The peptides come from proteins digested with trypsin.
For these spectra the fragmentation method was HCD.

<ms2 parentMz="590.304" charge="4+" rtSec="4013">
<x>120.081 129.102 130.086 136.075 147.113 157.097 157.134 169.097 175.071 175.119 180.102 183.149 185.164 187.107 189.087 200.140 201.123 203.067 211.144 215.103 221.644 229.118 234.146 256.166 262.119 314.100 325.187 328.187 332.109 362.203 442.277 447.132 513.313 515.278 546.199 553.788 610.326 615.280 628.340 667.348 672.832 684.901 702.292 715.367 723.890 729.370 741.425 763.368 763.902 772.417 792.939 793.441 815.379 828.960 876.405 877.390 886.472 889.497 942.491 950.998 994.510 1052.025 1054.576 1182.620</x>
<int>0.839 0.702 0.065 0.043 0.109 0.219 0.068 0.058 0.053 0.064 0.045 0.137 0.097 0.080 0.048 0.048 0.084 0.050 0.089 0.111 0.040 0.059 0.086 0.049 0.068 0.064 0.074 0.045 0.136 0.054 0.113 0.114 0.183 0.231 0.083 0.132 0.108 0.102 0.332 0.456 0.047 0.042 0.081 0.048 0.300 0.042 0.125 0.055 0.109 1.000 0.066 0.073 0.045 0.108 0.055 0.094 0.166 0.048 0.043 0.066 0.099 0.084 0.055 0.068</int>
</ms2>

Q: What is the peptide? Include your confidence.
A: GVVDSEDLPLNISREMLQQSK (prob. 0.99)

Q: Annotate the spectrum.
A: 129.10 a2, 130.09 y1-NH3, 147.11 y1, 157.10 b2, 175.07 internal DS-CO, 183.15 internal LP-CO, 187.11 internal VD-CO, 201.12 internal IS, 203.07 internal DS, 211.14 internal LP, 215.10 internal VD, 229.12 internal DL, 234.15 y2, 256.17 b3, 314.10 internal DSE-H2O, 325.19 internal PLN, 332.11 internal DSE, 362.20 y3, 515.28 y13 3+, 553.79 y9 2+, 610.33 y10 2+, 667.35 y11 2+, 702.29 b7, 723.89 y12 2+, 763.90 y13-NH3 2+, 772.42 y13 2+, 815.38 b8, 828.96 y14 2+, 886.47 y15 2+, 951.00 y16 2+, 994.51 y17 2+, 1052.03 y18 2+

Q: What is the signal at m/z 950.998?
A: m/z 950.998 = y16 2+; the last 16 residues (EDLPLNISREMLQQSK), charge 2+.

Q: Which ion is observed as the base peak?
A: Peak at m/z 772.417, assigned y13 2+: the last 13 residues (PLNISREMLQQSK), charge 2+.

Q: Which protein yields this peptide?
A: Heat shock protein HSP 90-alpha (HSP90AA1, P07900, Homo sapiens), residues 387 to 407; it is shared, with other genes numbering 4.

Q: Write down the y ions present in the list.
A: y1, y2, y3, y9, y10, y11, y12, y13, y14, y15, y16, y17 and y18.